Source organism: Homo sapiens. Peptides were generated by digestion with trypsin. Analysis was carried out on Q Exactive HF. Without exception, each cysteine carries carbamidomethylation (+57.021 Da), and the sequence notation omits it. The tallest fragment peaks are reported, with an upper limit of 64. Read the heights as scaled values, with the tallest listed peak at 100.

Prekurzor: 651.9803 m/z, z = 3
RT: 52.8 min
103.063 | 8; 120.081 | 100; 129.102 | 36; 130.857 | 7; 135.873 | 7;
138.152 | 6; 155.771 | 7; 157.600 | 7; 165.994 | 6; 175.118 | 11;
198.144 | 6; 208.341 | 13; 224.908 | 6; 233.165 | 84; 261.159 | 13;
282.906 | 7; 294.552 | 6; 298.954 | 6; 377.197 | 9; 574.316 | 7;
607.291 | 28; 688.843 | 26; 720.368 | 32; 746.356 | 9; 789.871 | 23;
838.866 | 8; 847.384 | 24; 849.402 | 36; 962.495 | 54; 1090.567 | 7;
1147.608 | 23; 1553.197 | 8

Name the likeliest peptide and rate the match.
LFDSN(+0.98)NDGKLELTEMAR
Confidence: good, 95%
Lower-ranked matches: none close

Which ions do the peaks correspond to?
120.081 = imm F; 175.118 = y1; 233.165 = a2; 261.159 = b2; 377.197 = y3; 607.291 = y5; 688.843 = y12^2+; 720.368 = y6; 746.356 = y13^2+; 789.871 = y14^2+; 838.866 = y15-NH3^2+; 847.384 = y15^2+; 849.402 = y7; 962.495 = y8; 1147.608 = y10

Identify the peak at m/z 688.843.
That peak, m/z 688.843, is y12^2+: the last 12 residues (NDGKLELTEMAR), charge 2+.

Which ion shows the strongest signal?
The signal at m/z 120.081 is annotated imm F: the immonium ion of phenylalanine.

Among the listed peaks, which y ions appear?
y1, y3, y5, y6, y7, y8, y10, y12, y13, y14 and y15.

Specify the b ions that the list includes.
b2.